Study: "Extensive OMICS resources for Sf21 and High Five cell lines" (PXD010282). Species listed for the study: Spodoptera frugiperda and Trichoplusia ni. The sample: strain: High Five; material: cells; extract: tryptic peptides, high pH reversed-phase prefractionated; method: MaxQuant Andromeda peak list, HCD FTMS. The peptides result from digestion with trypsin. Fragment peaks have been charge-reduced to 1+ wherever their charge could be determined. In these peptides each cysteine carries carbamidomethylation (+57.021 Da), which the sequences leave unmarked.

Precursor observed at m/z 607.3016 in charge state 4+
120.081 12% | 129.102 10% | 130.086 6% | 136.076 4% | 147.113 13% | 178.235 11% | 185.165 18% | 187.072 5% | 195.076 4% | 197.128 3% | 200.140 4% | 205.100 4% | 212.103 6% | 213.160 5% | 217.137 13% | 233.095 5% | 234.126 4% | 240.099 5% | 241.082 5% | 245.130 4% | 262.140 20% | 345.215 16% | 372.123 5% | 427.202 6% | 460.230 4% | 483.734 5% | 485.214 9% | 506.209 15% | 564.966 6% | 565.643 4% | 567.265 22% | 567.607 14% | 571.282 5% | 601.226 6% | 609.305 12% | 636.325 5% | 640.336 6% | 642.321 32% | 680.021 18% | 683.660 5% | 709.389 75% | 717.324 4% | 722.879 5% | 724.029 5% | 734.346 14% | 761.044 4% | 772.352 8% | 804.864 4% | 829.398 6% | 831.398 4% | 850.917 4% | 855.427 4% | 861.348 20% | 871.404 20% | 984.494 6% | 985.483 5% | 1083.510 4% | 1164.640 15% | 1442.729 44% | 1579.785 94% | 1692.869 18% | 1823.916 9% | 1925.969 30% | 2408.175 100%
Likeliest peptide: QEMLTMLHYDALRDPPPGVDK
Conf.: 99%
Could also be: none
Modified residues: none; Chemical formula: C106H168N28O33S2; Error: +0.1 ppm; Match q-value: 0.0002; Source protein: Cell division cycle 5-like protein (LOC113500681, A0A7E5WA39); Residues: 568-588; Observed mass: 2425.177 Da
Fragment assignments: 129.102 y1-H2O, 130.086 y1-NH3, 136.076 immonium Y, 147.113 y1, 187.072 DA internal, 205.100 TM-CO internal, 217.137 ML-CO internal, 233.095 TM internal, 240.099 b2-H2O, 241.082 b2-NH3, 245.130 ML internal, 262.140 y2, 372.123 b3-NH3, 483.734 b8-H2O 2+, 564.966 y15 3+, 640.336 y12 2+, 642.321 y17 3+, 680.021 y18 3+, 709.389 y7, 829.398 b7-H2O, 1164.640 y11, 1442.729 y13, 1579.785 y14, 1692.869 y15, 1823.916 y16